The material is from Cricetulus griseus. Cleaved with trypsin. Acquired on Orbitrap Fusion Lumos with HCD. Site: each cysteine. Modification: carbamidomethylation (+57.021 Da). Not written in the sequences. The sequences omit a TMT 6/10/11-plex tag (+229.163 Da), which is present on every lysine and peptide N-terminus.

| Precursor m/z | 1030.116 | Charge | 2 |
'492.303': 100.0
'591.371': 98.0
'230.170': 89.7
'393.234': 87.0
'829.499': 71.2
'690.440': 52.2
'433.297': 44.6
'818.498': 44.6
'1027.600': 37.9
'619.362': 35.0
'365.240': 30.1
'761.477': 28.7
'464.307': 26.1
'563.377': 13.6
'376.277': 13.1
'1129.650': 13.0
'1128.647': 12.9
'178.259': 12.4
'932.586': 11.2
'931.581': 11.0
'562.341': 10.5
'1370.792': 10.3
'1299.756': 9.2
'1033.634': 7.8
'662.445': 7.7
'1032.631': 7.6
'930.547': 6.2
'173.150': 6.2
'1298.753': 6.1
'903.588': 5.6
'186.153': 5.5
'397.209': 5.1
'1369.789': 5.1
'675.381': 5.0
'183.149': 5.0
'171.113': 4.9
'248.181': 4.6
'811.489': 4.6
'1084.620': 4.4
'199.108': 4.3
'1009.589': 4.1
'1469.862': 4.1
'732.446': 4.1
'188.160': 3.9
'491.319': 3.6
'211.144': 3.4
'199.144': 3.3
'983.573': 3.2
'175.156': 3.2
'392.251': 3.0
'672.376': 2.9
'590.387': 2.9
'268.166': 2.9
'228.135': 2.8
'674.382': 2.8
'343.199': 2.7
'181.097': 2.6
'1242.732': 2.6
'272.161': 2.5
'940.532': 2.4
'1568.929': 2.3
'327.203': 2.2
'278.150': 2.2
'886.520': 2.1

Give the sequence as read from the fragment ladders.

Neutral precursor mass: 2058.217 Da, from m/z 1030.116 at charge 2+.

y ions, from the C-terminus, starting at water plus a proton (19.018):
y1 376.277: +357.259 = K(+229.16)
y2 433.297: +57.020 = G
y3 562.341: +129.044 = E
y4 619.362: +57.021 = G
y5 732.446: +113.084 = L/I
y6 829.499: +97.053 = P
y7 930.547: +101.048 = T
y8 1027.600: +97.053 = P
y9 1128.647: +101.047 = T
y11 1298.753: +170.106 = possibly A + V, or G + L/I (order not shown)
y12 1369.789: +71.036 = A
From the final y ion to the whole peptide (MH+): 689.44 = a gap (residues unknown)

In the b series, reading runs from the N-terminus and begins at a proton (1.007):
b1 393.234: +392.227 = Y with the terminal +229.16
b2 492.303: +99.069 = V
b3 591.371: +99.068 = V
b4 690.440: +99.069 = V
b5 761.477: +71.037 = A
b6 818.498: +57.021 = G
b7 931.581: +113.083 = L/I
b8 1032.631: +101.050 = T

The peptide YVVVAGITPTPLGEGK is the match, with a theoretical mass of 2058.213 Da. The steps do not tell L from I, so the letters chosen there are not shown by the ladders.

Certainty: 0.99
Matched peaks:
VA internal: 171.113
TP-H2O internal: 181.097
PL-CO internal: 183.149
TP internal: 199.108
VV internal: 199.144
PL internal: 211.144
VAG internal: 228.135
intact tag: 230.170
PLG internal: 268.166
GIT internal: 272.161
VVAG internal: 327.203
AGIT internal: 343.199
a(1): 365.240
y(1): 376.277
b(1): 393.234
TPTP internal: 397.209
y(2): 433.297
a(2): 464.307
b(2): 492.303
y(3): 562.341
a(3): 563.377
b(3): 591.371
y(4): 619.362
a(4): 662.445
b(4): 690.440
y(5): 732.446
b(5): 761.477
y(6)-H2O: 811.489
b(6): 818.498
y(6): 829.499
a(7): 903.588
y(7): 930.547
b(7): 931.581
b(7) 13C: 932.586
y(8)-H2O: 1009.589
y(8): 1027.600
b(8): 1032.631
b(8) 13C: 1033.634
y(9): 1128.647
y(9) 13C: 1129.650
y(11): 1298.753
y(11) 13C: 1299.756
y(12): 1369.789